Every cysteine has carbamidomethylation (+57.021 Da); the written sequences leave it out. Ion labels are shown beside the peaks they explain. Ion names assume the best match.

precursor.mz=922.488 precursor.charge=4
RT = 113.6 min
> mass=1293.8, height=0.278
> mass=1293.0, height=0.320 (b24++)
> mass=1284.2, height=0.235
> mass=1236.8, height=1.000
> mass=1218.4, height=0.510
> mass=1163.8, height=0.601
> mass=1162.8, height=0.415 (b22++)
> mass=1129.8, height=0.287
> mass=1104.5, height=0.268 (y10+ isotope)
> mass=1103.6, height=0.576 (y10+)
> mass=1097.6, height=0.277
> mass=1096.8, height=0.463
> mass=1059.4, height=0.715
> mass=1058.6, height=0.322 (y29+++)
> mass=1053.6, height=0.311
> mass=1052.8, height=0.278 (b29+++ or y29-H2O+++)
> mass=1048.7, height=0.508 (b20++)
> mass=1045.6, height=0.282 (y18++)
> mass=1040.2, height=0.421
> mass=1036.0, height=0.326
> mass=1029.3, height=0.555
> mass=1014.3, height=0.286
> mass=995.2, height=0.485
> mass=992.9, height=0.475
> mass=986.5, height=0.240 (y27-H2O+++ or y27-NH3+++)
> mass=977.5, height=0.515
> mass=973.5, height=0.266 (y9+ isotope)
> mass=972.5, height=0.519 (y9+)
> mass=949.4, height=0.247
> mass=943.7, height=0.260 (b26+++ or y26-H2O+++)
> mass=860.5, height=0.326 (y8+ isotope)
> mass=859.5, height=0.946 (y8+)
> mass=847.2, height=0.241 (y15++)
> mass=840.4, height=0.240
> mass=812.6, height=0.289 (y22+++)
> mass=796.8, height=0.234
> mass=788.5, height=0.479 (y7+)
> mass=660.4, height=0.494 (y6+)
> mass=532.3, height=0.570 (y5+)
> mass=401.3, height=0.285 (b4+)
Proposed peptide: DTLAIAQKGLIEGGETHLFTPMFLMIAKKPETDA, probability 90%
PTMs: none
Theoretical neutral mass: 3685.9099 Da
Intensity explained: 48%
Bonds covered: 13 of 33
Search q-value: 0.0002
Neutral mass: 3685.923 Da

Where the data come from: Taxon: Schizosaccharomyces pombe OY26. Cleaved with Asp-N. How were the spectra acquired? On LTQ Orbitrap Elite, using CID. Fragment m/z values are accurate only to about 0.5.